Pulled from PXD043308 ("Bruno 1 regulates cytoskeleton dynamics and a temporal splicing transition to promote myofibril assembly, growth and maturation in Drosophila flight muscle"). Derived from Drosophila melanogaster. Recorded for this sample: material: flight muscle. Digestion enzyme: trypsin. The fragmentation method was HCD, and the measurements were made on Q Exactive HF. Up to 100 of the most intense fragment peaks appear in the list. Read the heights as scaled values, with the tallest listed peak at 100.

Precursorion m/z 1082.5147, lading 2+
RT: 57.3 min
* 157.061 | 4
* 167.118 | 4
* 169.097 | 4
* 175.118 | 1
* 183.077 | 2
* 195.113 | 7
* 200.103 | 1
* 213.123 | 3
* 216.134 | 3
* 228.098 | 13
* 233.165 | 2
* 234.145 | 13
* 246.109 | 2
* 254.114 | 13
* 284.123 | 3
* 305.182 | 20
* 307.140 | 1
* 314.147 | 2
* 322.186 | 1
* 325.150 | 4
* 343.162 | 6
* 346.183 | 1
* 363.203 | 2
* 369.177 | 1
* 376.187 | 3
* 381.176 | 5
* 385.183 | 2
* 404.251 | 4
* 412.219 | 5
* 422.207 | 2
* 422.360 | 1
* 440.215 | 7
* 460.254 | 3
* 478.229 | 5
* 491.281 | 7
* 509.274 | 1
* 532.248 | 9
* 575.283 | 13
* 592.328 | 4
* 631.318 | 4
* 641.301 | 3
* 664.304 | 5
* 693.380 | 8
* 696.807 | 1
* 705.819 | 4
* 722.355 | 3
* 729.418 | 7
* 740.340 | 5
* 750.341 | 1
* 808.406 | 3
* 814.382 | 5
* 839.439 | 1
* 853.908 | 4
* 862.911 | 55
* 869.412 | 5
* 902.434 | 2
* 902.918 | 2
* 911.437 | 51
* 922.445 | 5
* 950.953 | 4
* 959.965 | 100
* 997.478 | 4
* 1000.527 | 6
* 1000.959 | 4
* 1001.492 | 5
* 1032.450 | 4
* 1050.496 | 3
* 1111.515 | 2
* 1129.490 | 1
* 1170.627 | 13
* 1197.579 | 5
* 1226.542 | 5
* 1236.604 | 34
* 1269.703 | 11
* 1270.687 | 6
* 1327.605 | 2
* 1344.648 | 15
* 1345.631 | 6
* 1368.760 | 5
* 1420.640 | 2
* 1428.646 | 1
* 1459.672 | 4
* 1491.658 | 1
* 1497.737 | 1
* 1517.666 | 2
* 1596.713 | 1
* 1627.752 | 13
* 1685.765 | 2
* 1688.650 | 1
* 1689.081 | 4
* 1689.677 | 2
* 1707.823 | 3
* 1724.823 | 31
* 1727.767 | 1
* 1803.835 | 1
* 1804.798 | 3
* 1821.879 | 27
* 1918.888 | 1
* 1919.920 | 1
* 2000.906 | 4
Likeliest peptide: SSAPPPPADFFQNDTTSVASK (confidence 0.99)
PTMs: none | Chemical formula: C95H142N24O34 | Monoisotopic mass: 2163.0120 Da | Precursor mass error: +1.3 ppm | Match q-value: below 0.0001 | Measured neutral mass: 2163.015 Da | Stretches of unproven order: S1-A3, P7-A8, S20-K21
Interpreted peaks:
* 157.061 = b2-H2O
* 167.118 = internal PP-CO
* 169.097 = internal AP
* 195.113 = internal PP
* 216.134 = y2-H2O
* 228.098 = b3-H2O
* 234.145 = y2
* 246.109 = b3
* 284.123 = internal PAD
* 305.182 = y3
* 325.150 = b4-H2O
* 343.162 = b4
* 363.203 = internal APPP
* 381.176 = internal PPAD
* 404.251 = y4
* 412.219 = a5
* 422.207 = b5-H2O
* 440.215 = b5
* 460.254 = internal PPPPA
* 478.229 = internal PPPAD
* 491.281 = y5
* 575.283 = internal PPPPAD
* 592.328 = y6
* 664.304 = y12-NH3²⁺
* 693.380 = y7
* 808.406 = y8
* 814.382 = y15²⁺
* 853.908 = y16-H2O²⁺
* 862.911 = y16²⁺
* 902.434 = y17-H2O²⁺
* 902.918 = y17-NH3²⁺
* 911.437 = y17²⁺
* 922.445 = y9
* 950.953 = y18-H2O²⁺
* 959.965 = y18²⁺
* 1050.496 = y10
* 1197.579 = y11
* 1327.605 = y12-NH3
* 1344.648 = y12
* 1459.672 = y13
* 1627.752 = y15
* 1724.823 = y16
* 1803.835 = y17-H2O
* 1821.879 = y17
* 2000.906 = b20-NH3